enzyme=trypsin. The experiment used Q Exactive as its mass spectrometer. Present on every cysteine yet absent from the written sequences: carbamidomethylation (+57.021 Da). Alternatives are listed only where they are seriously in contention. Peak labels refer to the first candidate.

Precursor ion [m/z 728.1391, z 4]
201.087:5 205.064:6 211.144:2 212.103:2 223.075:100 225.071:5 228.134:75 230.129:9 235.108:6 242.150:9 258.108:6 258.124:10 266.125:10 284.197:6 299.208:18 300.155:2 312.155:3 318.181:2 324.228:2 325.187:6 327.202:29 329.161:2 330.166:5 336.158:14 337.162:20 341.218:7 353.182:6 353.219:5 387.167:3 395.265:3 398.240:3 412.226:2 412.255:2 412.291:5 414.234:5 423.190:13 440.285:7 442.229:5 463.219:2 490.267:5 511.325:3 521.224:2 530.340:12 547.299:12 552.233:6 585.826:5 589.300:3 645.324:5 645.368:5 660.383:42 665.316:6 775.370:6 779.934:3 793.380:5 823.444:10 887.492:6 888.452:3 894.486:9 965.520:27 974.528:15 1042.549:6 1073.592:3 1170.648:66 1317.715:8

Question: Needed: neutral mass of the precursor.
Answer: Using (m/z − 1.00728) × 4, the mass is 2908.527 Da.

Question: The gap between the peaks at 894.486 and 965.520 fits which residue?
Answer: It works out to 71.034, which fits alanine (A) (residue mass 71.037).

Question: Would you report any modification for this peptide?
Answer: No.

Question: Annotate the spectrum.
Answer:
530.34	y4
645.37	y5 +D
887.49	y7 +EL
974.53	y8 +S
1073.59	y9 +V
1170.65	y10 +P
585.83	y10^2+
1317.72	y11 +F
779.93	y14^2+ +AGL
266.13	b3 +GHA
337.16	b4 +A
547.30	b6 +PI
660.38	b7 +L
823.44	b8 +Y
412.23	b8^2+
894.49	b9 +A
965.52	b10 +A
242.15	internal AGL
258.11	internal EAG
312.16	internal SEL-18
318.18	internal GLF
324.23	internal PIL
329.16	internal AAW
330.17	internal SEL
353.22	internal AAPI
387.17	internal WAE
395.27	internal APIL

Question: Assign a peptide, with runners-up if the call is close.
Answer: GHAAPILYAAWAEAGLFPVSELDNLRK
Posterior probability: 0.99

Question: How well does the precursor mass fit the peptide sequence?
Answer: Error +1.3 ppm vs. calculated m/z 728.1382.

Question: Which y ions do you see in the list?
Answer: y4, y5, y7, y8, y9, y10, y11 and y14.

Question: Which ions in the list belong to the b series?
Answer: b3, b4, b6, b7, b8, b9 and b10.

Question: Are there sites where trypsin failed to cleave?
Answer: The enzyme failed to cut after R26, giving a count of 1.